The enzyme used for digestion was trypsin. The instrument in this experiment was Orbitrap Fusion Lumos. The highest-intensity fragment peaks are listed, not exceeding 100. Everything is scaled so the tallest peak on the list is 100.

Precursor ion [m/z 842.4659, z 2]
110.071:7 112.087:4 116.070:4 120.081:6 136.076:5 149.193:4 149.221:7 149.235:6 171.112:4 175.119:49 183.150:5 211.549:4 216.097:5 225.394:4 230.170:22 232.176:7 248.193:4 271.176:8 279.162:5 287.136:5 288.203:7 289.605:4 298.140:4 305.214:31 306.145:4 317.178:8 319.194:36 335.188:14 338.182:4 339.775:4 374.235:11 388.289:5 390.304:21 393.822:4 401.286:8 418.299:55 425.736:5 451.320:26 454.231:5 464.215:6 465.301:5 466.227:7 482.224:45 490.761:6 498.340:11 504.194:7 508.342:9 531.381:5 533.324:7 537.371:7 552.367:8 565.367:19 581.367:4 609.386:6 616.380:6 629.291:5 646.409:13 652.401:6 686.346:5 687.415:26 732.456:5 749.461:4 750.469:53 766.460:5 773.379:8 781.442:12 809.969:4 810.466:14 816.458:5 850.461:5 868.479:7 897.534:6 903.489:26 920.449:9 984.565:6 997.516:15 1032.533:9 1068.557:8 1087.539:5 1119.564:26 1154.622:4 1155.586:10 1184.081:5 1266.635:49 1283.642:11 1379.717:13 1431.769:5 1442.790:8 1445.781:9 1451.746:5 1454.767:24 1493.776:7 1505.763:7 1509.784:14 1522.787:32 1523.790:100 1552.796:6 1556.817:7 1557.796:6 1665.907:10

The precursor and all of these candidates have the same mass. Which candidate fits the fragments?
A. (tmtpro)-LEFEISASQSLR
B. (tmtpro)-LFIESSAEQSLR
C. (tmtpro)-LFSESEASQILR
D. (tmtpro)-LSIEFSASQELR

The answer is (tmtpro)-LFSESEASQILR, option C.

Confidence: 99%
Assigned peaks: 112.087 = immonium R-NH3 | 120.081 = immonium F | 175.119 = y1 | 271.176 = y2-NH3 | 287.136 = ASQ internal | 288.203 = y2 | 305.214 = whole tag | 390.304 = a1 | 401.286 = y3 | 418.299 = b1 | 537.371 = a2 | 565.367 = b2 | 616.380 = y5 | 652.401 = b3 | 687.415 = y6 | 781.442 = b4 | 816.458 = y7 | 850.461 = b5-H2O | 868.479 = b5 | 903.489 = y8 | 997.516 = b6 | 1032.533 = y9 | 1068.557 = b7 | 1119.564 = y10 | 1155.586 = b8 | 1266.635 = y11 | 1283.642 = b9